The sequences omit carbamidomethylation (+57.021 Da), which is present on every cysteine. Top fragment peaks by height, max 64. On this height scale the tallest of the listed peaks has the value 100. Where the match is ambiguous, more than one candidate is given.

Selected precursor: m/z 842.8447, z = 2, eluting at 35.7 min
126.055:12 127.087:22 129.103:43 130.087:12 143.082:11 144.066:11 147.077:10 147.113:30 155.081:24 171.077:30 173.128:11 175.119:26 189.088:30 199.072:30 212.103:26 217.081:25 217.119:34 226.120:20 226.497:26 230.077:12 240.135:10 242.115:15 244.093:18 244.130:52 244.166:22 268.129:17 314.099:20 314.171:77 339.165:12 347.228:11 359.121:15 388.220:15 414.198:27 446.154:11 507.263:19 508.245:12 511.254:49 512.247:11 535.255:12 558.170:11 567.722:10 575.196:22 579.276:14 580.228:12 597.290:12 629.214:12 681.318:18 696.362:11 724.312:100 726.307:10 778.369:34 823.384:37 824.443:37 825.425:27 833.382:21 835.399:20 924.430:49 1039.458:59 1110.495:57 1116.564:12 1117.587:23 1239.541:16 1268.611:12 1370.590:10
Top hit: DTDNEADTVGCCSLK
How sure: near certain, 99%
Other possibilities: nothing close
Mods: only the fixed ones
Theoretical neutral mass: 1683.6716 Da
Precursor mass error: +1.9 ppm
Backbone bonds with an ion: 10 of 14
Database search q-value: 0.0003
Residues whose order the peaks leave open: D1-T2, D3-N4, G10-C11, S13-L14
Fragment ions: y6 (724.312), y9 (1039.458), y10 (1110.495), y8 (924.430), y1-H2O (129.103), y7 (823.384), y1 (147.113), b2-H2O (199.072), a2 (189.088), b2 (217.081), b5 (575.196), b3-H2O (314.099), y4 (507.263), y11 (1239.541), int. DNE (359.121), y1-NH3 (130.087), b6-NH3 (629.214), y3 (347.228), b4 (446.154), b5-NH3 (558.170)

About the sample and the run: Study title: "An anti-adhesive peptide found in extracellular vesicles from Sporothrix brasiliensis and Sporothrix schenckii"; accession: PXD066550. In terms of species, the sample is from Sporothrix sp. Digestion enzyme: trypsin. The instrument in this experiment was Orbitrap Exploris 480; ions were fragmented by HCD.